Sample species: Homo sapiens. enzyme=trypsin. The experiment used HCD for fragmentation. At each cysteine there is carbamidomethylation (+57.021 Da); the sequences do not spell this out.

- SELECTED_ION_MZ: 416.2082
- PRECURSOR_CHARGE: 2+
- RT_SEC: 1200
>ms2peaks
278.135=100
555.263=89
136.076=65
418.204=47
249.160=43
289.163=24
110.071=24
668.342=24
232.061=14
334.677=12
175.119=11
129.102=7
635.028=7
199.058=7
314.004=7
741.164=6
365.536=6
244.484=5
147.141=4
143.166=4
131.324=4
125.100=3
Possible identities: {"YLHENR": "secure, 99%"}
Mods: none
Molecular formula: C36H54N12O11
Precursor mass error: -2.0 ppm
Explained intensity: 85%
From protein: Inhibitor of nuclear factor kappa-B kinase subunit beta (IKBKB, O14920)
Residues: 135-140
Species: Homo sapiens
Precursor neutral mass: 830.402 Da
Order taken from the database: none
Peaks accounted for: 110.071 is imm(H), 136.076 is imm(Y), 175.119 is y1, 249.160 is a2, 278.135 is y4^2, 289.163 is y2, 334.677 is y5^2, 418.204 is y3, 555.263 is y4, 668.342 is y5